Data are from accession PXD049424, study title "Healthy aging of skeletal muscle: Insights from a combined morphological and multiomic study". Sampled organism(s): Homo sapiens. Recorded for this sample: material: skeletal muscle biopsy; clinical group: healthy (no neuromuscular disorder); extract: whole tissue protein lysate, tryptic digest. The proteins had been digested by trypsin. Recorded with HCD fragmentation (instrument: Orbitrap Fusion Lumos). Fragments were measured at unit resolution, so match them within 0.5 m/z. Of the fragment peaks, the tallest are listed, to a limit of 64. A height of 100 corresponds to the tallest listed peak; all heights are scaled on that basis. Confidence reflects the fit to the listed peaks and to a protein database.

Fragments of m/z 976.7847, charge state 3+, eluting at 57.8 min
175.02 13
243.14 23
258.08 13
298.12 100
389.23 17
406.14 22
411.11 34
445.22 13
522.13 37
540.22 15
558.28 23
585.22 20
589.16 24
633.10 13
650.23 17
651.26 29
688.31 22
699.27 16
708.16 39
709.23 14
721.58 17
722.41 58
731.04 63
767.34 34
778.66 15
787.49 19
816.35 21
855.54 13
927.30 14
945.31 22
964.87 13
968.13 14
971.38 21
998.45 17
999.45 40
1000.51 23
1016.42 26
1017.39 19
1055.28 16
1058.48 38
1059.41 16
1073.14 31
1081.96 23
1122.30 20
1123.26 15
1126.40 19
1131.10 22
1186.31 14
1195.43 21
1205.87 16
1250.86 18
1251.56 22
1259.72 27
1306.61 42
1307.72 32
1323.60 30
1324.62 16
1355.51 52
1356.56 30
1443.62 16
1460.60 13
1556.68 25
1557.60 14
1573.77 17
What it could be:
1. QNYLAEHC[Carbamidomethyl]PPLHIPGSMSEVQELC[Trioxidation]K, probable, 85%
Mods: carbamidomethylation on C8 and trioxidation on C24; Explained intensity: 57%; Backbone bonds with an ion: 12 of 24; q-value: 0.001; Observed mass: 2927.332 Da; Residues whose order the peaks leave open: Q1-N2, A5-C8, P9-L11, P14-E19, C24-K25
Annotation: b2 = 243.14, y2 = 298.12, b3 = 406.14, y3 = 411.11, y4 = 540.22, y5-H2O = 650.23, y5-NH3 = 651.26, b12^2 = 731.04, y6 = 767.34, b13^2 = 787.49, b15-H2O^2 = 855.54, b8-H2O = 998.45, b8-NH3 = 999.45, b8-NH3 isotope = 1000.51, b8 = 1016.42, b8 isotope = 1017.39, b19^2 = 1081.96, b20^2 = 1131.10, b21^2 = 1195.43, y21^2 = 1205.87, b22^2 = 1259.72, b11-NH3 = 1306.61, b11-NH3 isotope = 1307.72, b11 = 1323.60, b11 isotope = 1324.62, y12 = 1355.51, y12 isotope = 1356.56, b12-NH3 = 1443.62, b12 = 1460.60, b13-NH3 = 1556.68, b13-NH3 isotope = 1557.60, b13 = 1573.77